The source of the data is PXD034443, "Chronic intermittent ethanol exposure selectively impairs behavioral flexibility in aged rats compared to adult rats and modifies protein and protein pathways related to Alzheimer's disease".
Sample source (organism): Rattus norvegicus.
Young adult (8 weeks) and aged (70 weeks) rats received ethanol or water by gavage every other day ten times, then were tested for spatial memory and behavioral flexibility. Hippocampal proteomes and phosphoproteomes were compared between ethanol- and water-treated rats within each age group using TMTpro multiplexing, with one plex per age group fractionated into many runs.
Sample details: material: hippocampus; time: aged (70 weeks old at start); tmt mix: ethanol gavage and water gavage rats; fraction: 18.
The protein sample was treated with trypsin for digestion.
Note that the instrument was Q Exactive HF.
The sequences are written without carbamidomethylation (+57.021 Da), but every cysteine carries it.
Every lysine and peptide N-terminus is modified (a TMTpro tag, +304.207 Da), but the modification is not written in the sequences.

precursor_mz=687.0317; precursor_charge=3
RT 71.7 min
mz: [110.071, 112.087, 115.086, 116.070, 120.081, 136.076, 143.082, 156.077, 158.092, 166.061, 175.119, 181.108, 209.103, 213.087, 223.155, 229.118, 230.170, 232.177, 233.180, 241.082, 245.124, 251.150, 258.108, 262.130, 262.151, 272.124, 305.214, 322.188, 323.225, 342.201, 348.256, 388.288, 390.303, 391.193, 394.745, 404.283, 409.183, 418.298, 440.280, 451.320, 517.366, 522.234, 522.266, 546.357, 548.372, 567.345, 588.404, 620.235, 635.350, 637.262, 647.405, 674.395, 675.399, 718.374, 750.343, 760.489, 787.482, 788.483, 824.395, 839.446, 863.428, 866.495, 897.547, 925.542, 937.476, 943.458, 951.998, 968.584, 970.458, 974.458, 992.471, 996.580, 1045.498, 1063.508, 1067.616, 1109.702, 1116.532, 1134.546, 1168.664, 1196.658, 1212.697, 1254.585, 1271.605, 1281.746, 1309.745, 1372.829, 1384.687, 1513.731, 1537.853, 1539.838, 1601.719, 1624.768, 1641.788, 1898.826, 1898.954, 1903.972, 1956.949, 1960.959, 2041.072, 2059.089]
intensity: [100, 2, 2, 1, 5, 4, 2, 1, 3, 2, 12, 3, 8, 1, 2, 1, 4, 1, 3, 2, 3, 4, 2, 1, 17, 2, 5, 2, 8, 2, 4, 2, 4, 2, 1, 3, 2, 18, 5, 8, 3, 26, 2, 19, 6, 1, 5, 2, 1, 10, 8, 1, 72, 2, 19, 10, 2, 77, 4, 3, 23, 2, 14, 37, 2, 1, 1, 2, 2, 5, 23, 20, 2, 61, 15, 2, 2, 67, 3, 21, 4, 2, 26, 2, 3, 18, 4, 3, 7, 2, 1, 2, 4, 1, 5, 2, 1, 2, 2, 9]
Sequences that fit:
  IQELHAAEILDMESR: 99%
Modifications: only the fixed ones; Theoretical neutral mass: 2058.0740 Da; Cleavages seen: 14 of 14; Order taken from the database: none
Peak identities: 175.119 = y1, 262.151 = y2, 391.193 = y3, 522.234 = y4, 637.262 = y5, 750.343 = y6, 863.428 = y7, 992.471 = y8, 1063.508 = y9, 1134.546 = y10, 1271.605 = y11, 1384.687 = y12, 1513.731 = y13, 1641.788 = y14, 418.298 = b1, 546.357 = b2, 675.399 = b3, 788.483 = b4, 925.542 = b5, 996.580 = b6, 1067.616 = b7, 1196.658 = b8, 1309.745 = b9, 1537.853 = b11, 158.092 = y1-17, 245.124 = y2-17, 620.235 = y5-17, 974.458 = y8-18, 1045.498 = y9-18, 1116.532 = y10-18, 1254.585 = y11-17, 1624.768 = y14-17, 390.303 = a1, 647.405 = a3, 760.489 = a4, 897.547 = a5, 968.584 = a6, 1168.664 = a8, 1281.746 = a9, 2059.089 = parent, 115.086 = AA-28 internal, 143.082 = AA internal, 181.108 = HA-28 internal, 209.103 = HA internal, 223.155 = LH-28 internal, 229.118 = LD internal, 251.150 = LH internal, 258.108 = QE internal, 272.124 = AAE internal, 322.188 = LHA internal, 342.201 = ILD internal, 409.183 = HAAE internal, 110.071 = imm. H, 112.087 = imm. R-17, 305.214 = whole tag